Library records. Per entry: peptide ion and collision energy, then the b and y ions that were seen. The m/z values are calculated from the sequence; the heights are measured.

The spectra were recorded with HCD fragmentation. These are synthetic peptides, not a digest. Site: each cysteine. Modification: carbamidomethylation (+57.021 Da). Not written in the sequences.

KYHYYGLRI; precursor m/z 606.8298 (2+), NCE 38
132.102 29 y1
288.203 13 y2
292.166 16 b2
429.224 13 b3
458.309 30 y4
461.251 32 y7++
621.372 83 y5
784.435 100 y6
921.494 21 y7

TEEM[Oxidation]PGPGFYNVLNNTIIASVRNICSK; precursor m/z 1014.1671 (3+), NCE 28
147.113 4 y1
231.098 29 b2
234.145 4 y2
360.140 52 b3
394.175 8 y3
507.176 33 b4
507.260 1 y4
517.774 2 y9++
574.316 4 y10++
621.302 3 y5
630.858 1 y11++
661.250 5 b6
681.382 2 y12++
738.404 4 y13++
777.404 5 y6
795.425 5 y14++
851.967 9 y15++
876.472 3 y7
901.501 5 y16++
958.523 9 y17++
962.392 2 b9
963.504 12 y8
1034.541 16 y9
1040.054 14 y18++
1113.589 7 y19++
1125.456 1 b10
1142.099 3 y20++
1147.625 20 y10
1190.626 28 y21++
1210.599 2 b22++
1219.136 14 y22++
1260.709 10 y11
1267.663 100 y23++
1361.757 5 y12
1475.800 4 y13
1589.843 7 y14
1702.927 5 y15

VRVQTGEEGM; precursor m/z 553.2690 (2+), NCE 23
150.058 41 y1
207.080 68 y2
256.177 10 b2
321.190 1 b6++
336.122 21 y3
355.245 5 b3
385.711 6 b7++
450.233 13 b8++
465.165 3 y4
478.743 28 b9++
483.304 36 b4
522.186 9 y5
584.352 24 b5
623.234 20 y6
641.373 11 b6
751.293 2 y7
770.416 60 b7
850.361 6 y8
899.458 100 b8
956.480 58 b9
1006.462 1 y9

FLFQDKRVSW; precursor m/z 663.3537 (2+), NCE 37
205.097 12 y1
261.160 37 b2
292.129 10 y2
408.228 3 b3
459.743 5 y7++
533.277 27 y8++
547.299 13 y4
589.819 13 y9++
675.394 100 y5
790.421 47 y6
918.479 53 y7
935.510 4 b7
1065.548 86 y8
1178.632 8 y9

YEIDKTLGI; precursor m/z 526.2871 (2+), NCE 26
132.102 5 y1
189.123 14 y2
293.113 73 b2
302.207 1 y3
380.234 4 y7++
403.255 2 y4
406.197 4 b3
460.740 1 b8++
521.224 2 b4
531.350 5 y5
646.377 33 y6
649.319 1 b5
750.367 4 b6
759.461 100 y7
863.451 8 b7
888.504 18 y8
920.472 7 b8

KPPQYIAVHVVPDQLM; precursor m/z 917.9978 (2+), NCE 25
226.155 6 b2
263.142 2 y2
391.201 4 y3
517.793 7 b9++
567.327 9 b10++
603.281 100 y5
616.861 14 b11++
665.388 2 b12++
702.349 21 y6
722.901 13 b13++
727.414 6 b6
786.930 29 b14++
798.451 4 b7
805.424 4 y14++
843.472 52 b15++
853.950 34 y15++
897.519 13 b8
938.476 9 y8
1034.578 8 b9
1108.582 4 y10
1133.647 22 b10
1221.666 3 y11
1232.715 87 b11
1444.795 3 b13
1609.841 7 y14

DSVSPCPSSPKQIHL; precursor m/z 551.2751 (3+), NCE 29
132.102 90 y1
203.066 25 b2
269.161 26 y2
302.135 13 b3
382.245 7 y3
389.167 16 b4
503.788 30 y9++
510.303 5 y4
583.803 32 y10++
632.329 100 y11++
675.845 98 y12++
725.380 16 y13++
735.451 9 y6
760.862 7 b14++
1006.568 44 y9
1166.599 6 y10

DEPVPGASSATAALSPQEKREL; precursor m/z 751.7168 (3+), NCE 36
132.102 5 y1
245.077 57 b2
342.130 45 b3
417.246 6 y3
450.251 11 y7++
545.341 11 y4
707.388 4 y13++
794.420 12 y15++
802.442 7 y6
858.450 19 y17++
899.495 26 y7
906.976 100 y18++
986.527 31 y8
1099.611 16 y9
1170.648 16 y10
1241.685 6 y11
1342.733 8 y12